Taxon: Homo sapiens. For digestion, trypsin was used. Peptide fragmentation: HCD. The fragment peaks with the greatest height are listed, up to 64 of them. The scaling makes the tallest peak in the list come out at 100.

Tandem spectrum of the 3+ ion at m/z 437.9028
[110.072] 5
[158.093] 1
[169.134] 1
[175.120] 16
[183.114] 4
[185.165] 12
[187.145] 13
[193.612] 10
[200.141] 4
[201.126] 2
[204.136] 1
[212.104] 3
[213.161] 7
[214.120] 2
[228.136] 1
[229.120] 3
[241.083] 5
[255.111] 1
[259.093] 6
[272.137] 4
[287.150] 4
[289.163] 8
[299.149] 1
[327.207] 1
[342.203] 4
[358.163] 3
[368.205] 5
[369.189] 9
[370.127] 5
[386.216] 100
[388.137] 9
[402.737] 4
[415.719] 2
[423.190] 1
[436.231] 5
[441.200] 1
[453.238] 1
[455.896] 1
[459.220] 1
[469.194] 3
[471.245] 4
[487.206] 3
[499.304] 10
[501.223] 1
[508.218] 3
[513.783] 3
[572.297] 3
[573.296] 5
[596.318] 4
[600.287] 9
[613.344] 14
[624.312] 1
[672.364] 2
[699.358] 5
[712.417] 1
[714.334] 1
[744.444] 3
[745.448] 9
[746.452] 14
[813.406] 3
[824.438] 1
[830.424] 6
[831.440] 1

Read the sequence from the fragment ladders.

Given a precursor m/z of 437.9028 and a charge of 3+, the neutral mass equals 1310.687 Da.

Reading from the C-terminal end, the y series starts at water plus a proton (19.018):
y1 175.120: +156.102 = R
y2 289.163: +114.043 = N
y3 386.216: +97.053 = P
y4 499.304: +113.088 = L/I
y5 613.344: +114.040 = N
y6 712.417: +99.073 = V
Delta mass, final y ion to intact peptide (MH+): 599.28 = a gap (residues unknown)

b ions: N-terminus first, starting mass one proton (1.007):
b2 213.161: +212.154 = a gap that may be L/I + V (this step gives no order)
b3 342.203: +129.042 = E
b4 471.245: +129.042 = E
b5 600.287: +129.042 = E
b6 699.358: +99.071 = V
b7 813.406: +114.048 = N

Partial sequence: [212.154]EEEVNLPNR. L is written for L/I.

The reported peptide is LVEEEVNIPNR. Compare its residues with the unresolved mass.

LV accounts for the 212.154 gap (calc. 212.152).
Its calculated mass is 1310.683 Da, and the precursor gives 1310.687.

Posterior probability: 0.99
Annotation: 386.216 is y3+; 175.120 is y1+; 613.344 is y5+; 185.165 is a2+; 193.612 is y3++; 499.304 is y4+; 600.287 is b5+; 388.137 is int. EEE; 369.189 is y3-NH3+; 289.163 is y2+; 213.161 is b2+; 259.093 is int. EE; 241.083 is int. EE-H2O; 370.127 is int. EEE-H2O; 699.358 is b6+; 368.205 is y3-H2O+; 342.203 is b3+; 471.245 is b4+; 272.137 is y2-NH3+; 596.318 is y5-NH3+; 200.141 is int. NI-CO; 813.406 is b7+; 212.104 is int. PN; 358.163 is int. VEE; 487.206 is int. VEEE; 229.120 is int. VE; 572.297 is a5+; 214.120 is int. VN; 201.126 is int. VE-CO; 228.136 is int. NI; 453.238 is b4-H2O+; 327.207 is int. VNI; 158.093 is y1-NH3+; 712.417 is y6+